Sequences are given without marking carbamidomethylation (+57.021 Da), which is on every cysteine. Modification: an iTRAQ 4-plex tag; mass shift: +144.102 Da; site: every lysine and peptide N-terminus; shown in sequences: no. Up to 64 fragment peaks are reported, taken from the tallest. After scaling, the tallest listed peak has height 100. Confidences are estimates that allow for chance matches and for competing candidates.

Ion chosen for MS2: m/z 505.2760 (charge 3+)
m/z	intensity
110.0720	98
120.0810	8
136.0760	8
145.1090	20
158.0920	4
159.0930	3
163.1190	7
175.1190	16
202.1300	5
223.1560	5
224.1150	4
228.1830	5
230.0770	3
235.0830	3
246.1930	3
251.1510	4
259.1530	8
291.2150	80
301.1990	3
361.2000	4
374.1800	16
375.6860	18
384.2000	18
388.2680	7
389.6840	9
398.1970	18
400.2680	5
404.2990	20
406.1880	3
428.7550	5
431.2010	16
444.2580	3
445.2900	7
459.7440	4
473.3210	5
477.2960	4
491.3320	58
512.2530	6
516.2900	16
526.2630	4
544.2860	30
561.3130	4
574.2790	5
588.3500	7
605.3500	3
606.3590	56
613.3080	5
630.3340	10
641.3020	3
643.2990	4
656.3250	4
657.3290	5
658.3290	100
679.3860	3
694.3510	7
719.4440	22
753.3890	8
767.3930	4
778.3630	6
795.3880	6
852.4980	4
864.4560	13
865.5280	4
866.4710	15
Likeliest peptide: NDGLNHLDSLK 99%
Modifications: only the fixed ones
Matched intensity: 73%
Bonds covered: 10 of 10
Precursor neutral mass: 1512.806 Da
Order not fixed by the main ion series: none
Fragment ions: Imm-H at 110.0720, tag ion at 145.1090, internal HL-CO at 223.1560, internal HL at 251.1510, b1 at 259.1530, y1 at 291.2150, b2 at 374.1800, b6-NH3^2 at 389.6840, b6^2 at 398.1970, y2 at 404.2990, y6^2 at 428.7550, b3 at 431.2010, y3-H2O at 473.3210, y3 at 491.3320, b8^2 at 512.2530, a4 at 516.2900, b4 at 544.2860, y4-H2O at 588.3500, y4 at 606.3590, a5 at 630.3340, b5-NH3 at 641.3020, b5 at 658.3290, y5 at 719.4440, a6 at 767.3930, b6-NH3 at 778.3630, b6 at 795.3880

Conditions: organism=Mus musculus. Sample conditions: material: sperm; itraq mix: Cmtm4 knockout and wild type. The sample was digested using trypsin. The instrument was Q Exactive.